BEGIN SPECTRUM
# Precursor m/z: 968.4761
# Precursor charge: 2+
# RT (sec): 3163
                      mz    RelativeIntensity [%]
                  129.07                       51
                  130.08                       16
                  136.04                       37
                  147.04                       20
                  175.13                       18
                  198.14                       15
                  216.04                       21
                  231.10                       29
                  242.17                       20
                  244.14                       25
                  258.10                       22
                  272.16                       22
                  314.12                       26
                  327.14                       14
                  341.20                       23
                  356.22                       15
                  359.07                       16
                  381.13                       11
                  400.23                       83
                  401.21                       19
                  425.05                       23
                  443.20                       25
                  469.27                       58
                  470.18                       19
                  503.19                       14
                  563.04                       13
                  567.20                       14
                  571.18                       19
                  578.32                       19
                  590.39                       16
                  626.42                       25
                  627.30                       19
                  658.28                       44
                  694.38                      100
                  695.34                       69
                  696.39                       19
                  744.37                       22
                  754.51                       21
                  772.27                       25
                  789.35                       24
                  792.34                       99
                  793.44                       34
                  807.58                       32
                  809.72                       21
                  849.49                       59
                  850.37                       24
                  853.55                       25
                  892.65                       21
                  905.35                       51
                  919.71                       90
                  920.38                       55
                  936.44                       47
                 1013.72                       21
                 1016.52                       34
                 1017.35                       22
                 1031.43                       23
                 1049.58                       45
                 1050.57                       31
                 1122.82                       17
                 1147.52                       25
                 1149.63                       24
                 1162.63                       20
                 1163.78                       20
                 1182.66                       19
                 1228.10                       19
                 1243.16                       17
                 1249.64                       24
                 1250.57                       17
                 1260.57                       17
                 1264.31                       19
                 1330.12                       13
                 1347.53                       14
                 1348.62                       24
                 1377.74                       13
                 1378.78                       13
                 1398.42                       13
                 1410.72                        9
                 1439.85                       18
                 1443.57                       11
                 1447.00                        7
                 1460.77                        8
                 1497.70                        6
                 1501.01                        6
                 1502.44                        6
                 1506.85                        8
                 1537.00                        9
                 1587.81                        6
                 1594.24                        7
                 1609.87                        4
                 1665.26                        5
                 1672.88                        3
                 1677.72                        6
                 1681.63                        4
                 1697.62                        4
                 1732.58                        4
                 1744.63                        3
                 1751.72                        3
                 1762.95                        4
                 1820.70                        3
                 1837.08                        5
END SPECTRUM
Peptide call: ETTEQSLLEIPKS[Phospho]PQR
Conf.: 98%
Modifications: phosphorylation on S13
Molecular formula: C79H135N22O32P
Theoretical neutral mass: 1934.9350 Da
Order taken from the database: E1-T2, T3-S6, L8-E9, P14-Q15
Peaks accounted for: 175.13 is y1 | 231.10 is b2 | 314.12 is b3-H2O | 400.23 is y3 | 401.21 is y3 13C | 443.20 is b4-H2O | 469.27 is y4-H3PO4 | 470.18 is y4-H3PO4 13C | 567.20 is y4 | 571.18 is b5-H2O | 658.28 is b6-H2O | 694.38 is y6-H3PO4 | 695.34 is y5 | 696.39 is y5 13C | 772.27 is b7-NH3 | 789.35 is b7 | 792.34 is y6 | 793.44 is y6 13C | 807.58 is y7-H3PO4 | 853.55 is y14 2+ | 905.35 is y7 | 919.71 is precursor-H3PO4 2+ | 936.44 is y8-H3PO4 | 1031.43 is b9 | 1049.58 is y9-H3PO4 | 1050.57 is y9-H3PO4 13C | 1147.52 is y9 | 1162.63 is y10-H3PO4 | 1249.64 is y11-H3PO4 | 1250.57 is y11-H3PO4 13C | 1260.57 is y10 | 1377.74 is y12-H3PO4 | 1378.78 is y12-H3PO4 13C | 1506.85 is y13-H3PO4 | 1587.81 is y13-NH3

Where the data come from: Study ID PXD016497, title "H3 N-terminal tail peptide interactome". Organism(s): Xenopus laevis. Conditions of this sample: material: egg extract; extract: biotinylated H3.3 N-terminal tail peptide pull-down, streptavidin beads. Cleavage enzyme: trypsin. Recorded with HCD fragmentation (instrument: Orbitrap Fusion). MS2 resolution: low (0.5 m/z tolerance).